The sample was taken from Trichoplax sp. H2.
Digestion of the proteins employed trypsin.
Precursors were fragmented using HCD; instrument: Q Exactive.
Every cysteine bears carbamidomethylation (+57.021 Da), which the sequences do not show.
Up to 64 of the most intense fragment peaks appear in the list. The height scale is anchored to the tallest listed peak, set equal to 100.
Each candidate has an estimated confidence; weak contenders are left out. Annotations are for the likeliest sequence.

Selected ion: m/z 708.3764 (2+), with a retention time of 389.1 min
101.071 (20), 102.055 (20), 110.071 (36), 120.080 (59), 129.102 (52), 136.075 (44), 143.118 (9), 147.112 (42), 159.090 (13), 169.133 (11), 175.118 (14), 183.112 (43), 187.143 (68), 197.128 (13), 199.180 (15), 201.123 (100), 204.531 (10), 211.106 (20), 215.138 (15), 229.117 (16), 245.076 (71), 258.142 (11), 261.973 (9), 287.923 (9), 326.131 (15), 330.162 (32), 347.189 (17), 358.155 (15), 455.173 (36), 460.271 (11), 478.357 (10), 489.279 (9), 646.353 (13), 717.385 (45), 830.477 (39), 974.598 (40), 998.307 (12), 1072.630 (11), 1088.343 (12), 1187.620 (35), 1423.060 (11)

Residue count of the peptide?
12 residues.

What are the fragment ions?
147.112 (y1), 347.189 (y3), 460.271 (y4), 646.353 (y5), 717.385 (y6), 830.477 (y7), 1187.620 (y10), 229.117 (b2), 129.102 (y1-H2O), 258.142 (y2-H2O), 330.162 (y3-NH3), 211.106 (b2-H2O), 326.131 (b3-H2O), 455.173 (b4-H2O), 102.055 (a1), 201.123 (a2), 245.076 (int DE), 159.090 (immonium W)

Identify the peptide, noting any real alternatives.
EVDELLAWIAEK [99%]

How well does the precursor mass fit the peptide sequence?
With a calculated m/z of 708.3745, the error comes to +2.7 ppm.